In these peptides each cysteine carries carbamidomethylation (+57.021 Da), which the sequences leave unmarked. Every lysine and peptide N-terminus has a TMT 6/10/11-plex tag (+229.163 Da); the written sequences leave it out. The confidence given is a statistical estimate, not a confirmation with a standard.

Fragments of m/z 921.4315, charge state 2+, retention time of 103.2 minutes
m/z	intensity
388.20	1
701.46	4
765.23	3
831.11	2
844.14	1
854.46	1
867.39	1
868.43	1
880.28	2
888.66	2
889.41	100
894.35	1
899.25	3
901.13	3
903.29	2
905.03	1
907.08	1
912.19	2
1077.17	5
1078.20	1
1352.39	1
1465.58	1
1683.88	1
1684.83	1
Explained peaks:
388.20: y4+
765.23: b4+
1077.17: y9+
1078.20: y9+ M+1
Peptide: M(ox)LCDTWCIEAAAR (prob. 90%)
Formula: C74[13C]4H125N20[15N]O24S3 | Mass error: +0.6 ppm | Intensity explained: 7% | Cleavages seen: 2 of 12 | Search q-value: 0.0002 | Protein match: Very long-chain specific acyl-CoA dehydrogenase, mitochondrial (ACADVL, P49748) | Order not fixed by the main ion series: M1-D4, T5-E9, A10-R13

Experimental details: In terms of species, the sample is from Homo sapiens. Digest: trypsin. Fragmentation was carried out by CID, with Orbitrap Fusion as the instrument. MS2 resolution: low (0.5 m/z tolerance).